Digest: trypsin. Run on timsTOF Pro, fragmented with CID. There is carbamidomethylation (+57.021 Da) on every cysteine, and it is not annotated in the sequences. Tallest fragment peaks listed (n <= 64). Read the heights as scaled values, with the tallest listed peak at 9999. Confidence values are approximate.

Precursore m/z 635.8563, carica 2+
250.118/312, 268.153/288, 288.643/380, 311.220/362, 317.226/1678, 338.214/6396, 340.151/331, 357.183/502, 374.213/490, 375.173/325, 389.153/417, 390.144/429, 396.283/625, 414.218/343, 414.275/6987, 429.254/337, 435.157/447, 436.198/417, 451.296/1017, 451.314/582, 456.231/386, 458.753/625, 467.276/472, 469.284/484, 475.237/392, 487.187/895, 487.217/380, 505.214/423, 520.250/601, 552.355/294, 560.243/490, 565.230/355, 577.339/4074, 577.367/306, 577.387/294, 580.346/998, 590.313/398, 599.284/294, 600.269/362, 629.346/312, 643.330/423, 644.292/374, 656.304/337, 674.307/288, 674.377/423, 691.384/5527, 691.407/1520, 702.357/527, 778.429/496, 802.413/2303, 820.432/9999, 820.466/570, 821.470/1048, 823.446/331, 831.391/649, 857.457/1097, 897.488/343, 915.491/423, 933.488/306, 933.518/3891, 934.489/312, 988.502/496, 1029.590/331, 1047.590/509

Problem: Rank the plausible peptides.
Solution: [Gln->pyro-Glu]-QLLLENYPLGK
Reliability: very high, 99%

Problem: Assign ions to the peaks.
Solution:
- y3+, 317.226
- b3+, 338.214
- internal-LEN, 357.183
- internal-YPL, 374.213
- internal-NYP, 375.173
- y4+, 414.275
- b4+, 451.296
- y8-NH3++, 458.753
- internal-LENY, 520.250
- y5+, 577.339
- b5+, 580.346
- y6+, 691.384
- y7-H2O+, 802.413
- y7+, 820.432
- b7+, 857.457
- y8-H2O+, 915.491
- y8+, 933.518
- y9-NH3+, 1029.590

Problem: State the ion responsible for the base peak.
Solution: The peak at m/z 820.432 is y7+: the last 7 residues (ENYPLGK), charge 1+.